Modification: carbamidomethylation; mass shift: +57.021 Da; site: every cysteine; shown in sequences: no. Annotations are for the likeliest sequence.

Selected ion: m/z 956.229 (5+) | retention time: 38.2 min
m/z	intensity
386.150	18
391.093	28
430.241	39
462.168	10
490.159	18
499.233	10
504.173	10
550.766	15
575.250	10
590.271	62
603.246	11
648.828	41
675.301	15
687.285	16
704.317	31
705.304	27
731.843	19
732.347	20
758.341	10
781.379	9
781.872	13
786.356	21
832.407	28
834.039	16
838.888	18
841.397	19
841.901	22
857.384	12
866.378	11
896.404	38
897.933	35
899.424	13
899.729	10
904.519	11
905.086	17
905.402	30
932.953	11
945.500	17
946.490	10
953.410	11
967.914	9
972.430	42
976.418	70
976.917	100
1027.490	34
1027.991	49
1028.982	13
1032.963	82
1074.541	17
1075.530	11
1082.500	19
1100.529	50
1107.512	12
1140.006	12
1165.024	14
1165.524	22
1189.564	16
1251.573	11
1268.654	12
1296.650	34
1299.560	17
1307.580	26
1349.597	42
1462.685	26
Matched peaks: 976.917 [y16++ 13C], 1032.963 [y17++], 976.418 [y16++], 590.271 [y5+], 1100.529 [b8+], 1027.991 [b16++ 13C], 972.430 [b7+], 1349.597 [y11+], 648.828 [b10++], 430.241 [y4+], 896.404 [y15++], 897.933 [b14++], 1027.490 [b16++], 1296.650 [b10+], 704.317 [y6+], 391.093 [internal-CDD], 832.407 [y7+], 1462.685 [y12+], 1307.580 [b21++], 1165.524 [b18++ 13C], 841.901 [b13++ 13C], 786.356 [b6+], 732.347 [y12++ 13C], 1082.500 [y18++], 731.843 [y12++], 841.397 [b13++], 490.159 [internal-CDDV], 386.150 [internal-PCQ], 838.888 [y14++], 905.086 [b22+++], 945.500 [y8+], 1074.541 [y9+], 687.285 [b5+], 834.039 [b20+++], 1189.564 [y10+], 550.766 [b8++], 675.301 [y11++], 1165.024 [b18++], 1268.654 [a10+], 1107.512 [b17++], 504.173 [internal-LCDD], 499.233 [internal-PCQI], 781.379 [y13++], 967.914 [y16-NH3++]
First choice: YHDRDVWKPVPCQICVCDNGNVLCDDVICDEIKNCPSAR (prob. 0.99)
Formula: C198H310N60O66S6
Calculated monoisotopic mass: 4776.1070 Da
Explained intensity: 83%
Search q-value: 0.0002
Protein's organism: Sus scrofa
Measured neutral mass: 4776.109 Da

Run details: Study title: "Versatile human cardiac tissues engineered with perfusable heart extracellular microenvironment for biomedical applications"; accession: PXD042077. The biological source of the sample is Sus scrofa domesticus. Recorded for this sample: material: decellularized heart extracellular matrix hydrogel. Enzyme used for proteolysis: trypsin. MS2 spectra: HCD, acquired on Q Exactive HF.